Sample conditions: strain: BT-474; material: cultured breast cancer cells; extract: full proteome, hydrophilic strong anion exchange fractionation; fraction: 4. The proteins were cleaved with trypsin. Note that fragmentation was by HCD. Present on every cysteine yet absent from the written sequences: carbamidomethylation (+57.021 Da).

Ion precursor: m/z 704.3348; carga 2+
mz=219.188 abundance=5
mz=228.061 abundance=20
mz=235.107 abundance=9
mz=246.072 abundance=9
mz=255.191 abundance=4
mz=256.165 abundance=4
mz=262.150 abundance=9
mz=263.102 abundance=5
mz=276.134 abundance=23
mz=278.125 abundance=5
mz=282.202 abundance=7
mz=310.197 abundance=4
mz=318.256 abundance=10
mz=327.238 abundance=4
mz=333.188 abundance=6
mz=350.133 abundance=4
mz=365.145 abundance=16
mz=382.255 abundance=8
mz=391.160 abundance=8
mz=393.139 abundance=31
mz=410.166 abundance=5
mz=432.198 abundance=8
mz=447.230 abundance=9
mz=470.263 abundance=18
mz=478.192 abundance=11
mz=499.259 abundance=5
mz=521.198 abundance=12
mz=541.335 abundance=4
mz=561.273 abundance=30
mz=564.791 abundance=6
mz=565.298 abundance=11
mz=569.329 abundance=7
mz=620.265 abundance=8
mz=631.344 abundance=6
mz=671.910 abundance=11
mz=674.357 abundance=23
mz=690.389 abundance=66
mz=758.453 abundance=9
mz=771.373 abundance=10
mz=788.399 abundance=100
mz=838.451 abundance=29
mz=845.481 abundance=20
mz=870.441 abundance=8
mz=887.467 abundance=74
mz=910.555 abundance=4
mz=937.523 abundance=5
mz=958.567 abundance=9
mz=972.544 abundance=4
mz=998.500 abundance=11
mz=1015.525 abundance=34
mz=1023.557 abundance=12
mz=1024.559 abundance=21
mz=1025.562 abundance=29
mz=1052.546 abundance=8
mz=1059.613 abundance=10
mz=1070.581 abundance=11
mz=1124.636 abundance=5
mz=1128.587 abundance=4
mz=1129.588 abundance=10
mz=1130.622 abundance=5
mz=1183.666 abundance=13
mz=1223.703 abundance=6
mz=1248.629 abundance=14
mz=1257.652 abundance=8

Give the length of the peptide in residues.
Length: 12 residues.

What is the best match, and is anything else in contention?
[Carbamyl]-SDFQVNLNNASR (99%)

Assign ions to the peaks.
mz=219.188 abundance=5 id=?
mz=228.061 abundance=20 id=b_2-H2O
mz=235.107 abundance=9 id=DF-CO internal
mz=246.072 abundance=9 id=b_2
mz=255.191 abundance=4 id=?
mz=256.165 abundance=4 id=?
mz=262.150 abundance=9 id=y_2
mz=263.102 abundance=5 id=DF internal
mz=276.134 abundance=23 id=FQ internal
mz=278.125 abundance=5 id=?
mz=282.202 abundance=7 id=?
mz=310.197 abundance=4 id=?
mz=318.256 abundance=10 id=?
mz=327.238 abundance=4 id=?
mz=333.188 abundance=6 id=y_3
mz=350.133 abundance=4 id=?
mz=365.145 abundance=16 id=a_3
mz=382.255 abundance=8 id=?
mz=391.160 abundance=8 id=DFQ internal
mz=393.139 abundance=31 id=b_3
mz=410.166 abundance=5 id=?
mz=432.198 abundance=8 id=?
mz=447.230 abundance=9 id=y_4
mz=470.263 abundance=18 id=?
mz=478.192 abundance=11 id=?
mz=499.259 abundance=5 id=y_9-H2O++
mz=521.198 abundance=12 id=b_4
mz=541.335 abundance=4 id=?
mz=561.273 abundance=30 id=y_5
mz=564.791 abundance=6 id=?
mz=565.298 abundance=11 id=?
mz=569.329 abundance=7 id=?
mz=620.265 abundance=8 id=b_5
mz=631.344 abundance=6 id=?
mz=671.910 abundance=11 id=?
mz=674.357 abundance=23 id=y_6
mz=690.389 abundance=66 id=?
mz=758.453 abundance=9 id=?
mz=771.373 abundance=10 id=y_7-NH3
mz=788.399 abundance=100 id=y_7
mz=838.451 abundance=29 id=?
mz=845.481 abundance=20 id=?
mz=870.441 abundance=8 id=y_8-NH3
mz=887.467 abundance=74 id=y_8
mz=910.555 abundance=4 id=?
mz=937.523 abundance=5 id=?
mz=958.567 abundance=9 id=?
mz=972.544 abundance=4 id=?
mz=998.500 abundance=11 id=y_9-NH3
mz=1015.525 abundance=34 id=y_9
mz=1023.557 abundance=12 id=?
mz=1024.559 abundance=21 id=?
mz=1025.562 abundance=29 id=?
mz=1052.546 abundance=8 id=?
mz=1059.613 abundance=10 id=?
mz=1070.581 abundance=11 id=?
mz=1124.636 abundance=5 id=?
mz=1128.587 abundance=4 id=?
mz=1129.588 abundance=10 id=?
mz=1130.622 abundance=5 id=?
mz=1183.666 abundance=13 id=?
mz=1223.703 abundance=6 id=?
mz=1248.629 abundance=14 id=?
mz=1257.652 abundance=8 id=?

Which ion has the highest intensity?
m/z 788.399 is due to y_7, that is, the last 7 residues (NLNNASR), charge 1+.

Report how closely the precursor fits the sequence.
The theoretical value, m/z 704.3342, yields a relative error of +0.8 ppm.

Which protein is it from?
Catenin delta-1 (CTNND1, O60716), residues 847 to 858.